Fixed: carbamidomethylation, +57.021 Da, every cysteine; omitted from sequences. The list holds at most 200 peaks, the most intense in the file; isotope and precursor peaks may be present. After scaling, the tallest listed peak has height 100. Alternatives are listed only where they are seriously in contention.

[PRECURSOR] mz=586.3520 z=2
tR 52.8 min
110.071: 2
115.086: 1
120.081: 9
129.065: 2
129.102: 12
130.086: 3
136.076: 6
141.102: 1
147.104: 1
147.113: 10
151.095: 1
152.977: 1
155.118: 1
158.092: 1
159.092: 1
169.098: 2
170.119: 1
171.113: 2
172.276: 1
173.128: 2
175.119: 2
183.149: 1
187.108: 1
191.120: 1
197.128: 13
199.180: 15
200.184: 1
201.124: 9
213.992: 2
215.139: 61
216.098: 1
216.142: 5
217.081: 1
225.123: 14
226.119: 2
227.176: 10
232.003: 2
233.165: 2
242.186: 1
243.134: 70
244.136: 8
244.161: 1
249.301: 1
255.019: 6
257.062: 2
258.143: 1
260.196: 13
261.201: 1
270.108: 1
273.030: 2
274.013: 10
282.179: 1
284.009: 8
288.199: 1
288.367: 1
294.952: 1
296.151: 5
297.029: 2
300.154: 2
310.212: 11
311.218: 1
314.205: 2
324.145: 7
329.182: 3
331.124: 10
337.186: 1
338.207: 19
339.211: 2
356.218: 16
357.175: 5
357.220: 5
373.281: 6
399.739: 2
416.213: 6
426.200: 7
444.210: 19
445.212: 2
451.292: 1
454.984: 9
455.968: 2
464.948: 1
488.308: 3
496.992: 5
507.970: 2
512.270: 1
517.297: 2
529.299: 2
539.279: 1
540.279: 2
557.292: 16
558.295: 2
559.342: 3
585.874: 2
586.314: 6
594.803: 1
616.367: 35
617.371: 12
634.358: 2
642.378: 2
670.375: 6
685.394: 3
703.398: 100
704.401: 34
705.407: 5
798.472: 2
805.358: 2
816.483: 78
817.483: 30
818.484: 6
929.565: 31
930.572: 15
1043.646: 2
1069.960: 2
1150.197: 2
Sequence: ELILSGADIIK
Chance of being right: 99%
Next best: n/a
Elemental formula: C53H94N12O17 | Calculated mass: 1170.6860 Da | Error: +2.9 ppm | Observed mass: 1170.689 Da
What each peak is: y7 (703.40), y8 (816.48), b2 (243.13), a2 (215.14), y6 (616.37), y7 iso1 (704.40), y9 (929.57), y8 iso1 (817.48), b3-H2O (338.21), b3 (356.22), y9 iso1 (930.57), LI-CO internal (199.18), b2-H2O (225.12), y2 (260.20), y6 iso1 (617.37), y1-H2O (129.10), y1 (147.11), LI internal (227.18), SGAD internal (331.12), LS internal (201.12), b2 iso1 (244.14), y3 (373.28), y8 iso2 (818.48), GADI internal (357.18), a2 iso1 (216.14), y7 iso2 (705.41), b3 iso1 (357.22), LSGA internal (329.18), y7-H2O (685.39), y4 (488.31), y5 (559.34), y1-NH3 (130.09), ILS internal (314.21), LS-CO internal (173.13), GA internal (129.07), y8-H2O (798.47), ADI internal (300.15), b3-H2O iso1 (339.21), y8-H2O++ (399.74), LI-CO internal iso1 (200.18), b4-H2O (451.29), y2 iso1 (261.20), LSG internal (258.14), SGA internal (216.10), y2-H2O (242.19)

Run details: The analysed material came from Homo sapiens. Ions fragmented via HCD.